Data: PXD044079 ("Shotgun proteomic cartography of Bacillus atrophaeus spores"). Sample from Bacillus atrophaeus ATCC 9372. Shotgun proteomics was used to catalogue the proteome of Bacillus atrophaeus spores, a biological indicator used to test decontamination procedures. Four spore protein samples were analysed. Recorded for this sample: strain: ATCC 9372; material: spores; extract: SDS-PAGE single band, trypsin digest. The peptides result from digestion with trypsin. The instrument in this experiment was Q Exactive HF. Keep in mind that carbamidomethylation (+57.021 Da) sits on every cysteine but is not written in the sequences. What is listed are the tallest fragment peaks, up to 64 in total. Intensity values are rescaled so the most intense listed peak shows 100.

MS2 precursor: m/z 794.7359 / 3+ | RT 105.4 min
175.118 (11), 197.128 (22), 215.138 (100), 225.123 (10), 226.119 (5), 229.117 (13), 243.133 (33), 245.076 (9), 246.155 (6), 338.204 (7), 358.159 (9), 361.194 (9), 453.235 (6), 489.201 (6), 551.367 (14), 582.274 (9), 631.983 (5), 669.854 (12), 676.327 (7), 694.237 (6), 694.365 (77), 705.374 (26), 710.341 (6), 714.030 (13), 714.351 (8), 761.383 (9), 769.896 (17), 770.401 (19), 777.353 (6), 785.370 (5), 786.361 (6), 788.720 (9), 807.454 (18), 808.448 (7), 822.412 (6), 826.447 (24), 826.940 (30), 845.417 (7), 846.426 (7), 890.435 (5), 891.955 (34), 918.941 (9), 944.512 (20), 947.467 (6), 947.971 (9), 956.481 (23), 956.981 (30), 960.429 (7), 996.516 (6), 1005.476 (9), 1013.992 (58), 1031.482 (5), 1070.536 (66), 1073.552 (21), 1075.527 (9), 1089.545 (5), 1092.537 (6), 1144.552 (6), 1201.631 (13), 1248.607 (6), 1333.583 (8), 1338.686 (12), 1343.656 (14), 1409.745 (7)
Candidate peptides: {"EILDEMLEAHKEHLPQFFR": "very high, 99%"}
Elemental formula: C108H164N28O31S; Precursor error: +0.9 ppm; Explained intensity: 76%; Protein: 6-phospho-beta-glucosidase (BATR1942_17235, A0ABM5M2X5); Observed mass: 2381.186 Da; Order not shown by the fragments: E1-I2, P15-F18
Peak assignments: y1 (175.12) | y5 (694.37) | y6 (807.45) | y7 (944.51) | y8 (1073.55) | y9 (1201.63) | y10 (1338.69) | y10^2 (669.85) | y11 (1409.75) | y11^2 (705.37) | y12^2 (769.90) | y13^2 (826.45) | y14^2 (891.96) | y15^2 (956.48) | y16^2 (1013.99) | y16^3 (676.33) | y17^2 (1070.54) | y17^3 (714.03) | b2 (243.13) | y12-17^2 (761.38) | y15-18^2 (947.47) | y15-17^2 (947.97) | y16-17^2 (1005.48) | b2-18 (225.12) | b3-18 (338.20) | b4-18 (453.24) | b5-18 (582.27) | a2 (215.14) | prec-18^3 (788.72) | internal PQ (226.12) | internal LD (229.12) | internal DE (245.08) | internal LDE (358.16) | internal LDEM (489.20) | y12^2+i (770.40) | y15^2+i (956.98)